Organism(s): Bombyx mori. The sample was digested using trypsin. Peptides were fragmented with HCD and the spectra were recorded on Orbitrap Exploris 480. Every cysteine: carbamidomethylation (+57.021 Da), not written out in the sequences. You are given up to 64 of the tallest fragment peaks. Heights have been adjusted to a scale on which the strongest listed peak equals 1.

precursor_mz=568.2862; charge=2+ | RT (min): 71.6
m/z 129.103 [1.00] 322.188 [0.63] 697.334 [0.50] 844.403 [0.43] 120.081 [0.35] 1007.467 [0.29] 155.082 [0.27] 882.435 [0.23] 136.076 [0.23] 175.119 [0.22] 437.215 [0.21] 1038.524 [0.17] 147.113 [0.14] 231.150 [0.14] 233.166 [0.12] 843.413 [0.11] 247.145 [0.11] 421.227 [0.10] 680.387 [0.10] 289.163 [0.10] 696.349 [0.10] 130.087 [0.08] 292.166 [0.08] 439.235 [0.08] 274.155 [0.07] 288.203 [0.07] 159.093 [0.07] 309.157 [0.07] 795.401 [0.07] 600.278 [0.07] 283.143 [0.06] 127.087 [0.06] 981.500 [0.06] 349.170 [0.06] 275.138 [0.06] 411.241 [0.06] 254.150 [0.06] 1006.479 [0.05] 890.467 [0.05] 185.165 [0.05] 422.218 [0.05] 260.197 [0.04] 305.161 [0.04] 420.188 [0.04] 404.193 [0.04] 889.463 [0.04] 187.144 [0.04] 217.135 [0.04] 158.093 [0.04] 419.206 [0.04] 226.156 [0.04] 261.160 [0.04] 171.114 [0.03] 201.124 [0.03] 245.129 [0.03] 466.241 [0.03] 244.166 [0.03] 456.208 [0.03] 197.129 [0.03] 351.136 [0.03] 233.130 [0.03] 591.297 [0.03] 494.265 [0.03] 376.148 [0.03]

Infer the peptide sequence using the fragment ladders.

Neutral precursor mass: 1134.558 Da, from m/z 568.2862 at charge 2+.

y ladder as read from the C-terminus, with water plus a proton (19.018) as the base:
y1 175.119: +156.101 = R
y2 322.188: +147.069 = F
y3 437.215: +115.027 = possibly D
y4 600.278: +163.063 = Y
y5 697.334: +97.056 = P
y6 844.403: +147.069 = F
y7 1007.467: +163.064 = Y
Beyond the last y ion, up to the whole peptide (MH+): 128.10 = K

b series | from N-terminus | start H+ (1.007):
b2 292.166: +291.159 = possibly K + Y
b3 439.235: +147.069 = F

The steps fix KYFPY[gap 115.027]FR, where a mass stands for residues that they leave open.

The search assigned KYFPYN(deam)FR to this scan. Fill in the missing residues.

- N(deam): calculated 115.027, observed 115.027
Calculated mass 1134.550 Da; observed 1134.558 Da.

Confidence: near certain, 99%
What each peak is:
175.12 → y(1)
322.19 → y(2)
437.22 → y(3)
600.28 → y(4)
697.33 → y(5)
349.17 → y(5)++
844.40 → y(6)
1007.47 → y(7)
292.17 → b(2)
439.24 → b(3)
158.09 → y(1)-NH3
305.16 → y(2)-NH3
419.21 → y(3)-H2O
420.19 → y(3)-NH3
274.16 → b(2)-H2O
275.14 → b(2)-NH3
421.23 → b(3)-H2O
411.24 → a(3)
217.14 → FP-CO internal
245.13 → FP internal
120.08 → imm. F
136.08 → imm. Y